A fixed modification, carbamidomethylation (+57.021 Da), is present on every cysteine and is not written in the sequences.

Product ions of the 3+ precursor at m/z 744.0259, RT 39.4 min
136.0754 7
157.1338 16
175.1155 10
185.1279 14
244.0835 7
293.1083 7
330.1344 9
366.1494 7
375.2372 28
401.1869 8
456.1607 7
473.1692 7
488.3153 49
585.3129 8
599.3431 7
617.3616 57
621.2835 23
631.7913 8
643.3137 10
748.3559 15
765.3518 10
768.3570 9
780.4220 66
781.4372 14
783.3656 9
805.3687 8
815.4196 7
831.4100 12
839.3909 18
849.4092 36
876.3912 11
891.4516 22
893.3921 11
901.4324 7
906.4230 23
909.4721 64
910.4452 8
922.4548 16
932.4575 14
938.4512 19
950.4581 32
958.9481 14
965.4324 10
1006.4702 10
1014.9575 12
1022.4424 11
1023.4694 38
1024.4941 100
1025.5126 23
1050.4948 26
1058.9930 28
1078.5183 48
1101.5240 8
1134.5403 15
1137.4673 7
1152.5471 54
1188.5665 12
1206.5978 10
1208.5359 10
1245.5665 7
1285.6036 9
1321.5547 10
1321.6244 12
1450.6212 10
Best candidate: LAEDRYTTQQDEYELTVR
Confidence: very high, 99%
PTMs: none
Elemental formula: C95H148N26O36
Calculated monoisotopic mass: 2229.0550 Da
Error: +0.4 ppm
Intensity explained: 71%
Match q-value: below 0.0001
Precursor neutral mass: 2229.056 Da
Peaks accounted for:
136.0754 7 imm Y
157.1338 16 a2
175.1155 10 y1
185.1279 14 b2
244.0835 7 none
293.1083 7 none
330.1344 9 none
366.1494 7 none
375.2372 28 y3
401.1869 8 none
456.1607 7 none
473.1692 7 none
488.3153 49 y4
585.3129 8 none
599.3431 7 y5-H2O
617.3616 57 y5
621.2835 23 none
631.7913 8 none
643.3137 10 none
748.3559 15 b6
765.3518 10 none
768.3570 9 none
780.4220 66 y6
781.4372 14 none
783.3656 9 none
805.3687 8 none
815.4196 7 none
831.4100 12 b7-H2O
839.3909 18 none
849.4092 36 b7
876.3912 11 none
891.4516 22 y7-H2O
893.3921 11 none
901.4324 7 y14 2+
906.4230 23 none
909.4721 64 y7
910.4452 8 none
922.4548 16 a8
932.4575 14 b8-H2O
938.4512 19 none
950.4581 32 b8
958.9481 14 y15 2+
965.4324 10 none
1006.4702 10 y8-H2O
1014.9575 12 y16-NH3 2+
1022.4424 11 none
1023.4694 38 y16 2+
1024.4941 100 y8
1025.5126 23 none
1050.4948 26 y17-NH3 2+
1058.9930 28 y17 2+
1078.5183 48 b9
1101.5240 8 none
1134.5403 15 y9-H2O
1137.4673 7 none
1152.5471 54 y9
1188.5665 12 b10-H2O
1206.5978 10 b10
1208.5359 10 none
1245.5665 7 none
1285.6036 9 none
1321.5547 10 none
1321.6244 12 b11
1450.6212 10 b12

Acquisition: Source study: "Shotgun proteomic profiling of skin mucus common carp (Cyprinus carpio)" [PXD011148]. Source organism: Cyprinus carpio. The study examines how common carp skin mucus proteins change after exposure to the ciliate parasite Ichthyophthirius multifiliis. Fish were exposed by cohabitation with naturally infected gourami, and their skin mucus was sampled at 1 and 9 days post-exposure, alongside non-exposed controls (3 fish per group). Protein digestion was performed with trypsin. MS instrument: TripleTOF 5600.